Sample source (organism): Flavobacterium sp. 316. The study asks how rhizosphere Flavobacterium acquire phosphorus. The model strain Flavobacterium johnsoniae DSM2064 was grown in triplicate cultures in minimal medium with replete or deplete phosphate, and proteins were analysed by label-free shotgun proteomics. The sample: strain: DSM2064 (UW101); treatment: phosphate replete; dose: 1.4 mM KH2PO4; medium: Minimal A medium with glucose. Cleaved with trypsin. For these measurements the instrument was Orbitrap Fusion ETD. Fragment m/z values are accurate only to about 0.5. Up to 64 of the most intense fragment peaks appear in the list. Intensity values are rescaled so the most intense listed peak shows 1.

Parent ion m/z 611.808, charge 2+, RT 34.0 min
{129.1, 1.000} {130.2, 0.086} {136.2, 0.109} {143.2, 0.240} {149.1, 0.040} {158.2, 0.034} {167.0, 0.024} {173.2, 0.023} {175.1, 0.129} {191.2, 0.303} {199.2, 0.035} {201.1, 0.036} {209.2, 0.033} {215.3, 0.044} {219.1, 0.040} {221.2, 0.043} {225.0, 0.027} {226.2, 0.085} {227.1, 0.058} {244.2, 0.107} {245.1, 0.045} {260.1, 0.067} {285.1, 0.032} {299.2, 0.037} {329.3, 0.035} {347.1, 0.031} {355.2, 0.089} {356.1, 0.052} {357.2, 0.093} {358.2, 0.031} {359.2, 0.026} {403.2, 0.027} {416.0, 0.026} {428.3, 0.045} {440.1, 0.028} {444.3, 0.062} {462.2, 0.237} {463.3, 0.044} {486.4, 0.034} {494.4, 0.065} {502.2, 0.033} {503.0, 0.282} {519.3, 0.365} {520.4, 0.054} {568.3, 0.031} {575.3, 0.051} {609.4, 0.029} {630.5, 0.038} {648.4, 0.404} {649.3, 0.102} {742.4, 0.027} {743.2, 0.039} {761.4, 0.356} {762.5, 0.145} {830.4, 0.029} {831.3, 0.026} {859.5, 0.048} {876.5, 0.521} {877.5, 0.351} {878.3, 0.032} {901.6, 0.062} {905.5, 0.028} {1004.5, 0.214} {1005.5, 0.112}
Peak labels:
158.2 → y1-NH3
175.1 → y1
191.2 → a2
201.1 → b2-H2O
219.1 → b2
244.2 → y2-H2O
260.1 → y5++
329.3 → b3-H2O
357.2 → y3-H2O
462.2 → b4 or y4
503.0 → y9++
519.3 → y5
520.4 → y5 isotope
568.3 → y10++
575.3 → b5
648.4 → y6
649.3 → y6 isotope
761.4 → y7
762.5 → y7 isotope
830.4 → b8-H2O
876.5 → y8
877.5 → y8 isotope
1004.5 → y9
1005.5 → y9 isotope
Hits:
* SMKDIEGSLSR, probability 99%
PTMs: none
Chemical formula: C49H87N15O19S
Explained intensity: 59%
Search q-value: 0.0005
Observed mass: 1221.601 Da
Order not fixed by the main ion series: G7-S10